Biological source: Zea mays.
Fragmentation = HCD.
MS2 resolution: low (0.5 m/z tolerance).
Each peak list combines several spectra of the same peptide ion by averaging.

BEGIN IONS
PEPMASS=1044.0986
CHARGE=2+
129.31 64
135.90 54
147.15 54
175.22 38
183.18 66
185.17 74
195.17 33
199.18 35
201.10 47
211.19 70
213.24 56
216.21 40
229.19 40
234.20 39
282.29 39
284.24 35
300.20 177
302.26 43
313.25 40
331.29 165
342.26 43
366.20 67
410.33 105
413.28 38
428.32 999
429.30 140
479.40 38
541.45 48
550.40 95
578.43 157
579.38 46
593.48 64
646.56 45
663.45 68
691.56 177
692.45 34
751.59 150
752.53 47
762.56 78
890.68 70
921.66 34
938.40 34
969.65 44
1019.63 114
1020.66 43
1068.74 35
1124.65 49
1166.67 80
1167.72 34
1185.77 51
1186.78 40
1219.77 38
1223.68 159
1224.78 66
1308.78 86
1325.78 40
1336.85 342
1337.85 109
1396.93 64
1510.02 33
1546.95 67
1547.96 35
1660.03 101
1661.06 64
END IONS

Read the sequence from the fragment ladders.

The precursor, m/z 1044.0986 with charge state 2+, has neutral mass 2086.183 Da.

y series, read from the C-terminus, beginning at water plus a proton (19.018):
y1 147.15: +128.13 = K/Q
y2 234.20: +87.05 = S
y3 331.29: +97.09 = P
y4 428.32: +97.03 = P
y5 541.45: +113.13 = L/I
y7 751.59: +210.14 = a gap consistent with L/I + P
y9 921.66: +170.07 = a gap consistent with A + V, or G + L/I
y10 1068.74: +147.08 = F
y12 1325.78: +257.04 = a gap consistent with A + W, or E + K/Q, or R + T
y13 1396.93: +71.15 = A
y14 1510.02: +113.09 = L/I
How far from the last y ion to MH+? 577.17 = a stretch that the mass alone does not identify

The b-ion series, read from the N-terminus, with a start of 1.007 (one proton):
b2 213.24: +212.23 = a gap consistent with D + P, or L/I + V
b 578.43: +365.19 = a stretch that the mass alone does not identify
b 691.56: +113.13 = L/I
b 762.56: +71.00 = A
b 890.68: +128.12 = K/Q
b 1019.63: +128.95 = E
b 1166.67: +147.04 = F
b 1223.68: +57.01 = G
b 1336.85: +113.17 = L/I
b 1546.95: +210.10 = a gap consistent with L/I + P
b 1660.03: +113.08 = L/I

That gives (212.23 Da)(365.19 Da)LA(K/Q)EFGL(210.10 Da)LPPS(K/Q); these steps do not settle the rest. Each L may be isoleucine.

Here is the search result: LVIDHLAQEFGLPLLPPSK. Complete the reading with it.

212.23: LV, 212.152 by calculation
365.19: IDH, 365.170 by calculation
210.10: PL, 210.137 by calculation
Calculated mass 2086.183 Da; observed 2086.183 Da.

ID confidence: high, 99%
Annotation: y1 = 147.15; y2 = 234.20; y3 = 331.29; y4 = 428.32; y5 = 541.45; y7 = 751.59; y9 = 921.66; y10 = 1068.74; y12 = 1325.78; y13 = 1396.93; y14 = 1510.02; b2 = 213.24; b5 = 578.43; b6 = 691.56; b7 = 762.56; b8 = 890.68; b9 = 1019.63; b10 = 1166.67; b11 = 1223.68; b12 = 1336.85; b14 = 1546.95; b15 = 1660.03; y2-18 = 216.21; y3-18 = 313.25; y4-18 = 410.33; b2-18 = 195.17; a2 = 185.17; a4 = 413.28; a5 = 550.40; y12-17 or a12 = 1308.78; y4 M+1 = 429.30; b5 M+1 = 579.38; b6 M+1 = 692.45; y7 M+1 = 752.53; b9 M+1 = 1020.66; b10 M+1 = 1167.72; b11 M+1 = 1224.78; b12 M+1 = 1337.85; b14 M+1 = 1547.96; b15 M+1 = 1661.06